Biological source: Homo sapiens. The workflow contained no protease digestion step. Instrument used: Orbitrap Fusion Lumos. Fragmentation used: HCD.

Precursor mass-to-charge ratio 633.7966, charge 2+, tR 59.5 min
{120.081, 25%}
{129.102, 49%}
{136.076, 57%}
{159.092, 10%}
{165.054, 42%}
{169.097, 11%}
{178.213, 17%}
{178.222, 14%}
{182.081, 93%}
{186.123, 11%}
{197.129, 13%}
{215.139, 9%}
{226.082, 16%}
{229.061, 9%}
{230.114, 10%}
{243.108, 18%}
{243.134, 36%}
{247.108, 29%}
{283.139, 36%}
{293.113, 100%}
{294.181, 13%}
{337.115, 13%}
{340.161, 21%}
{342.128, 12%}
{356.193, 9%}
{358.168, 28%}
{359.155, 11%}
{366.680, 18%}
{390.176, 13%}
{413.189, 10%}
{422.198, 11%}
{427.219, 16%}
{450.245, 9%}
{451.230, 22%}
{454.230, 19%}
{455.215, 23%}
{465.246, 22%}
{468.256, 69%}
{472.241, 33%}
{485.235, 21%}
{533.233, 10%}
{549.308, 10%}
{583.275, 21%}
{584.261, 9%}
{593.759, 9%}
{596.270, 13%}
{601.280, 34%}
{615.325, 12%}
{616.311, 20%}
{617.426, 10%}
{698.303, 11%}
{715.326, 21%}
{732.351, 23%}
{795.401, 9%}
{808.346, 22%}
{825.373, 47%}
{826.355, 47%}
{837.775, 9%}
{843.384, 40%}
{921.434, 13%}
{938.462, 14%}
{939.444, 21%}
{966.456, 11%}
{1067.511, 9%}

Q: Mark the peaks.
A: 136.076 [Imm-Y], 182.081 [y1], 215.139 [internal EL-CO], 230.114 [b2], 243.108 [internal NQ], 243.134 [internal EL], 293.113 [y2-H2O], 342.128 [b3-NH3], 356.193 [internal NQL], 359.155 [b3], 454.230 [b4-H2O], 455.215 [b4-NH3], 472.241 [b4], 485.235 [internal LENQ], 583.275 [b5-H2O], 584.261 [b5-NH3], 601.280 [b5], 698.303 [b6-NH3], 715.326 [b6], 825.373 [b7-H2O], 826.355 [b7-NH3], 843.384 [b7], 938.462 [b8-H2O], 939.444 [b8-NH3]

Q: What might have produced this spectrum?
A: QTELENQLEY
Confidence: very high, 99%